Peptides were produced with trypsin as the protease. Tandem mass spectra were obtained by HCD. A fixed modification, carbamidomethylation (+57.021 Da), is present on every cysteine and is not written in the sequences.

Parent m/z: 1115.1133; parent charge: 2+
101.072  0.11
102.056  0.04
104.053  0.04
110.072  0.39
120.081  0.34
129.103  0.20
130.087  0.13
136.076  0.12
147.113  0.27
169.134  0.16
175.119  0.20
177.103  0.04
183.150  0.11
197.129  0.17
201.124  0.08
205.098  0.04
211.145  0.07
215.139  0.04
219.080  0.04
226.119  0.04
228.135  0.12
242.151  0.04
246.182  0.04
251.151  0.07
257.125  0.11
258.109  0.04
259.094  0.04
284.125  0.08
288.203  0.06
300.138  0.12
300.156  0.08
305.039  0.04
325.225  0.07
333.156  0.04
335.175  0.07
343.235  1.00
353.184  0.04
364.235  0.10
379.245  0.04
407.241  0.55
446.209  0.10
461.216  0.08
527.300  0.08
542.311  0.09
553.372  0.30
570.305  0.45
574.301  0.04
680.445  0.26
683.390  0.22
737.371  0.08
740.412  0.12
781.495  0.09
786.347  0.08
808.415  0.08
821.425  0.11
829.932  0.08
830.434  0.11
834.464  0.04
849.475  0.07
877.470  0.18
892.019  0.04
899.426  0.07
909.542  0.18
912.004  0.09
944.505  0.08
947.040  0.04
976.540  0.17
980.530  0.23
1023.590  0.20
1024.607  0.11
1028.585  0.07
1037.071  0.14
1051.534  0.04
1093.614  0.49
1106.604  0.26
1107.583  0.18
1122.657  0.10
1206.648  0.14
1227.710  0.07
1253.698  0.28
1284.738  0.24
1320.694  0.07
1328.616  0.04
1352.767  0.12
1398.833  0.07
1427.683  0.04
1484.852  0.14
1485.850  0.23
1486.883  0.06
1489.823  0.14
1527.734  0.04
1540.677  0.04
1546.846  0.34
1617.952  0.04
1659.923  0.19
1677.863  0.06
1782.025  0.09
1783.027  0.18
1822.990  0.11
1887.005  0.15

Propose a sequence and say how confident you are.
(+43.01)-LLHYLGHVMVNGPTTPIPVK - 0.99

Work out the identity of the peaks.
104.053 = immonium M; 110.072 = immonium H; 129.103 = a1; 130.087 = y1-NH3; 136.076 = immonium Y; 147.113 = y1; 169.134 = int. PV-CO; 183.150 = int. PI-CO; 197.129 = int. PV; 211.145 = int. PI; 246.182 = y2; 251.151 = int. LH; 300.156 = int. PTT; 325.225 = y3-H2O; 343.235 = y3; 379.245 = a3; 407.241 = b3; 527.300 = int. LHYL; 542.311 = a4; 553.372 = y5; 570.305 = b4; 683.390 = b5; 740.412 = b6; 829.932 = b15-H2O^2; 830.434 = b15-H2O^2 isotope; 849.475 = a7; 877.470 = b7; 909.542 = y9; 912.004 = y17^2; 976.540 = b8; 980.530 = y18^2; 1023.590 = y10; 1037.071 = y19^2; 1106.604 = precursor-NH3^2; 1107.583 = b9; 1122.657 = y11; 1206.648 = b10; 1253.698 = y12; 1320.694 = b11; 1352.767 = y13; 1489.823 = y14; 1546.846 = y15; 1659.923 = y16; 1822.990 = y17; 1887.005 = b17

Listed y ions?
y1, y2, y3, y5, y9, y10, y11, y12, y13, y14, y15, y16, y17, y18 and y19.

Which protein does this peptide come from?
Pyruvate carboxylase, mitochondrial (PC, P11498), residues 500 to 519.

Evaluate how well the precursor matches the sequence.
Computed m/z 1115.1143, giving -0.9 ppm error.